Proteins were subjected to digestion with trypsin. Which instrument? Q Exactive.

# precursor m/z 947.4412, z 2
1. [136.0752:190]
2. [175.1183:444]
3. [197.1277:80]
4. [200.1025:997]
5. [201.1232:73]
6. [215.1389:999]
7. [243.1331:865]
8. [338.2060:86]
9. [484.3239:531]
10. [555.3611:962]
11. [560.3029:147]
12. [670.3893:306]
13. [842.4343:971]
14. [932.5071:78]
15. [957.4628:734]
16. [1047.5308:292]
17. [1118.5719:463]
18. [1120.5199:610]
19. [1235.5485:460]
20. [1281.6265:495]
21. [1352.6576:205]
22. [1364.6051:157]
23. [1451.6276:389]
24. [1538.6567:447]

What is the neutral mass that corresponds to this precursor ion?
1892.868 Da, the result of (m/z minus 1.00728) times 2.

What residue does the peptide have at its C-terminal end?
That is arginine (R).

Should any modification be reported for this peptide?
The answer is yes: deamidation on Q6 and deamidation on N12.

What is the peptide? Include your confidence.
* ELLSSQ(deam)DYDGDN(deam)APVIR [99%]

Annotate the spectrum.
{"175.1183": "y1", "484.3239": "y4", "555.3611": "y5", "670.3893": "y6", "842.4343": "y8", "957.4628": "y9", "1120.5199": "y10", "1235.5485": "y11", "1364.6051": "y12", "1451.6276": "y13", "1538.6567": "y14", "243.1331": "b2", "338.2060": "b3-18", "215.1389": "a2", "197.1277": "internal PV", "201.1232": "internal LS", "136.0752": "imm(Y)"}

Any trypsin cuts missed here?
Count: 0.

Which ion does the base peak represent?
m/z 215.1389 corresponds to a2, i.e. the first 2 residues (EL), charge 1+, minus CO.

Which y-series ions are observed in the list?
y1, y4, y5, y6, y8, y9, y10, y11, y12, y13 and y14.